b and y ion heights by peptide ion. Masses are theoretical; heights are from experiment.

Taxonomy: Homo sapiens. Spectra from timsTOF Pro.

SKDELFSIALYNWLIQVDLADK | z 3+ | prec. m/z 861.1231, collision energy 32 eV
262.140/100[y2]  496.258/81[b9++]  657.856/75[y11++]  660.356/92[y6]  720.356/73[b6]
788.415/51[y7]  840.935/51[b14++]  901.499/53[y8]  920.472/8[b8]  1014.583/72[y9]
1200.662/29[y10]

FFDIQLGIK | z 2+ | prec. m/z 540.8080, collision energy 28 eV
295.144/51[b2]  317.218/35[y3]  410.171/31[b3]  430.302/81[y4]  558.361/7[y5]
671.445/100[y6]  786.472/88[y7]  933.540/63[y8]  934.503/72[b8]

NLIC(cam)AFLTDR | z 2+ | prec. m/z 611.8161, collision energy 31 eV
228.134/20[b2]  290.146/29[y2]  391.194/45[y3]  504.278/54[y4]  572.286/43[b5]
651.346/43[y5]  719.354/30[b6]  722.383/39[y6]  832.439/22[b7]  882.414/100[y7]
995.498/59[y8]

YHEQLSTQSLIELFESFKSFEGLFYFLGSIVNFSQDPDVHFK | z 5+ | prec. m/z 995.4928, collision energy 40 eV
301.130/50[b2]  430.172/58[b3]  558.231/48[b4]  610.291/52[y10++]  715.352/44[b12++]
716.846/71[y12++]  742.388/50[y6]  771.894/70[b13++]  816.904/44[y14++]  845.415/100[y15++]
857.415/33[y7]  859.394/34[b7]  901.957/47[y16++]  975.491/30[y17++]  1057.023/40[y18++]
1072.506/27[y9]  1074.485/25[b9]  1219.574/33[y10]

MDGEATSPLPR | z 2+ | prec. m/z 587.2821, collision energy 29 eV
433.139/100[b4]  482.309/51[y4]  569.341/48[y5]  670.388/49[y6]  692.256/75[b7]
741.425/44[y7]  870.468/84[y8]  927.489/48[y9]  1042.516/67[y10]

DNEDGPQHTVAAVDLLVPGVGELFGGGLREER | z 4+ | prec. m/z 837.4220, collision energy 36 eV
359.120/38[b3]  474.147/21[b4]  547.231/20[b10++]  567.307/3[y10++]  582.749/14[b11++]
618.268/20[b12++]  660.339/22[y12++]  667.802/9[b13++]  725.316/30[b14++]  781.858/44[b15++]
786.910/100[y15++]  836.444/33[y16++]  838.400/41[b16++]  887.934/26[b17++]  892.986/26[y17++]
936.460/18[b18++]  949.528/21[y18++]  994.386/3[b9]  1007.042/20[y19++]  1020.522/17[y9]
1093.454/29[b10]  1164.492/21[b11]  1235.529/13[b12]  1675.792/17[b16]

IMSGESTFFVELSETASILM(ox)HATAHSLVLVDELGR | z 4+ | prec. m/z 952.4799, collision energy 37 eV
389.185/37[b4]  474.267/100[y4]  706.308/31[b7]  801.446/48[y7]  996.041/33[y18++]
1100.631/19[y10]

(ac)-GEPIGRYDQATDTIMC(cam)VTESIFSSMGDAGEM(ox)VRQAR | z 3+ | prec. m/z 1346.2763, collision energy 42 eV
530.316/22[y4]  565.267/37[b10++]  1129.527/20[b10]  1148.548/12[y10]  1336.610/14[y12]
1346.614/100[y24++]  1351.110/16[b24++]

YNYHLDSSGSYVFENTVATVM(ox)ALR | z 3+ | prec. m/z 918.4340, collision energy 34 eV
278.114/22[b2]  359.240/20[y3]  389.218/40[y7++]  438.752/30[y8++]  506.276/9[y4]
605.344/30[y5]  644.267/54[b11++]  684.353/57[y12++]  691.320/37[b5]  693.802/46[b12++]
706.392/100[y6]  767.336/30[b13++]  777.429/48[y7]  806.347/23[b6]  831.857/40[b14++]
876.497/47[y8]  887.446/22[y16++]  888.879/49[b15++]  893.379/27[b7]  930.962/48[y17++]
939.402/36[b16++]  977.545/23[y9]  980.411/74[b8]  988.937/17[b17++]  1024.455/46[b18++]
1037.432/11[b9]  1074.979/30[b19++]  1091.588/22[y10]  1124.464/16[b10]  1124.513/21[b20++]
1198.031/27[b21++]  1220.630/28[y11]  1233.550/28[b22++]  1287.528/31[b11]  1367.699/25[y12]
1386.596/22[b12]  1662.707/33[b14]

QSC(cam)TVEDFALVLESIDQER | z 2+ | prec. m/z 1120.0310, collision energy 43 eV
304.162/100[y2]  876.406/58[y7]  989.490/69[y8]  1201.642/70[y10]  1250.572/51[b11]
1272.679/29[y11]

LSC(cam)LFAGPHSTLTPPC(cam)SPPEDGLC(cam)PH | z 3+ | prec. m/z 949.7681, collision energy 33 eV
361.154/25[b3]  474.238/22[b4]  511.224/75[y9++]  526.244/32[y4]  554.740/36[y10++]
621.307/31[b5]  642.824/29[b12++]  692.344/33[b6]  698.293/24[y6]  731.808/100[y13++]
741.874/51[b14++]  782.332/65[y14++]  870.416/28[b16++]  913.932/13[b17++]  962.458/40[b18++]
1021.441/9[y9]  1049.970/41[y19++]  1244.075/56[y23++]  1385.688/16[b13]

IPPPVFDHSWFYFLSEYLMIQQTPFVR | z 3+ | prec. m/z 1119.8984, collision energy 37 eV
518.309/79[y4]  619.356/100[y5]  747.415/33[y6]  875.473/10[y7]  917.454/57[b15++]
988.557/41[y8]  1063.507/83[b17++]  1120.049/71[b18++]  1242.111/39[b20++]

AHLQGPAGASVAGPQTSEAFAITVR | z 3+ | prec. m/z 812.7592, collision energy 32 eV
375.235/69[y3]  488.319/70[y4]  495.262/100[b11++]  507.267/60[b5]  559.291/97[b13++]
559.356/72[y5]  607.817/44[b14++]  660.351/55[y12++]  706.425/44[y6]  724.381/58[y14++]
777.462/48[y7]  817.431/20[y16++]  830.408/43[b18++]  890.448/70[b10]  974.979/61[b21++]
989.516/39[b11]  993.536/65[y9]  1060.553/33[b12]  1117.575/93[b13]